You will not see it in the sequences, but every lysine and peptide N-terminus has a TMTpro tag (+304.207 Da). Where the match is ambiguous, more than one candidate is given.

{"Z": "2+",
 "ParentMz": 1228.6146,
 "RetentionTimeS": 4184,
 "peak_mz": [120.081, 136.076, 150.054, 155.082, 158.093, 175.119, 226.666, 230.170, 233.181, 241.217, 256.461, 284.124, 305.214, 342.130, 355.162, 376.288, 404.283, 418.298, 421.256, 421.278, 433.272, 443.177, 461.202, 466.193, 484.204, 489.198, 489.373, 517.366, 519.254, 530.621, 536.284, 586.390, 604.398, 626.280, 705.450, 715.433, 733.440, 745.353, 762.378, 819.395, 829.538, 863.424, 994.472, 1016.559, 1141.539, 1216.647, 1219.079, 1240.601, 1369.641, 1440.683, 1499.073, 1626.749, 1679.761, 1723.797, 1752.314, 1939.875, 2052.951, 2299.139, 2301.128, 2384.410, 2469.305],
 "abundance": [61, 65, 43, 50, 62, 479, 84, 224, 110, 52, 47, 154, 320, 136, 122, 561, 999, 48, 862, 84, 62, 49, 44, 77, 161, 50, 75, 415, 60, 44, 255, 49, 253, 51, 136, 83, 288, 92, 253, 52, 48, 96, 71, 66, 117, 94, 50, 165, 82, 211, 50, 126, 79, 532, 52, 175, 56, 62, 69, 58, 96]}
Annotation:
m/z 120.081: immonium F
m/z 155.082: int(PG)
m/z 158.093: y1-NH3
m/z 175.119: y1
m/z 284.124: int(EPG)
m/z 305.214: whole tag
m/z 342.130: int(PED)
m/z 355.162: int(PGEA)
m/z 376.288: a1
m/z 404.283: b1
m/z 421.256: y3
m/z 443.177: int(TPED)
m/z 484.204: int(PGEAE)
m/z 489.198: int(PEDF)
m/z 489.373: a2
m/z 517.366: b2
m/z 519.254: y4-NH3
m/z 536.284: y4
m/z 586.390: b3-H2O
m/z 604.398: b3
m/z 705.450: a4
m/z 715.433: b4-H2O
m/z 733.440: b4
m/z 745.353: y6-NH3
m/z 762.378: y6
m/z 863.424: y7
m/z 994.472: y8
m/z 1016.559: b7
m/z 1141.539: y9
m/z 1216.647: b9
m/z 1240.601: y10
m/z 1369.641: y11
m/z 1440.683: y12
m/z 1626.749: y14
m/z 1723.797: y15
m/z 1939.875: y17
m/z 2052.951: y18
Call: VISEPGEAEVFMTPEDFVR 99%
Chemical formula: C104[13C]7H171N23[15N]2O35S | Monoisotopic mass: 2455.2266 Da | Precursor mass error: -4.9 ppm | Intensity explained: 83% | Precursor neutral mass: 2455.215 Da | Order not shown by the fragments: G6-E7, P14-E15, F17-V18

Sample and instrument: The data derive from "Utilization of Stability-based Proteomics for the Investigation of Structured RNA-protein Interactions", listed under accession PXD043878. Material from Homo sapiens was analysed. The sample: strain: LNCaP; material: nuclear lysate. The sample was digested using trypsin. The fragmentation method was HCD, and the measurements were made on Orbitrap Exploris 480.